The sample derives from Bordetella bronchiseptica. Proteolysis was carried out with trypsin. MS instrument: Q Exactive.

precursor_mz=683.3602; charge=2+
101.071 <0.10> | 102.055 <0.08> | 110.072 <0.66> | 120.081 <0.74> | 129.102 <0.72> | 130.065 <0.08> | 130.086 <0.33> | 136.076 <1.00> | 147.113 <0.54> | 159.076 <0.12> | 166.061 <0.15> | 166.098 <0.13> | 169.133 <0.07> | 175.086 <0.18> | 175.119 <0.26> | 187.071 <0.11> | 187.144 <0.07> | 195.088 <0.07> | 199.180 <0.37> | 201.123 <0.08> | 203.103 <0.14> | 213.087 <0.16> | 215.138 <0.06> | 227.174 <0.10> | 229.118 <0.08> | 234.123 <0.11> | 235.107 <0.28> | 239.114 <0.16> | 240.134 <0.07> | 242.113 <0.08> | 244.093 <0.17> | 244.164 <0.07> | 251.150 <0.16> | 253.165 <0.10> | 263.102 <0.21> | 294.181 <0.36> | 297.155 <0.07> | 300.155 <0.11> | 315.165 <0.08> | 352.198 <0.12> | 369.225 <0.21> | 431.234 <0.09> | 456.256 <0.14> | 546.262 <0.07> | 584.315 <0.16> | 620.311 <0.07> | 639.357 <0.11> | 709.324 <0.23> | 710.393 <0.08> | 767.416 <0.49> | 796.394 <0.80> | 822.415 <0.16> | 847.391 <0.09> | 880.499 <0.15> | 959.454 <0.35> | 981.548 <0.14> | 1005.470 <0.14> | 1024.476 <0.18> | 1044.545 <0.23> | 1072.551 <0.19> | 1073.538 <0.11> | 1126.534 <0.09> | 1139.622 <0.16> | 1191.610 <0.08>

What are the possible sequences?
LRADGAPDYLFK (confident)

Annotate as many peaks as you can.
y(1) = 147.113 | y(2) = 294.181 | b(4) = 456.256 | b(6) = 584.315 | b(8) = 796.394 | b(9) = 959.454 | y(1)-H2O = 129.102 | y(1)-NH3 = 130.086 | b(2)-NH3 = 253.165 | internal-ADG = 244.093 | imm F = 120.081 | imm Y = 136.076

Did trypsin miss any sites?
1, on the C-terminal side of R2.

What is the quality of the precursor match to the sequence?
theoretical_mz=683.3617; error=-2.2 ppm.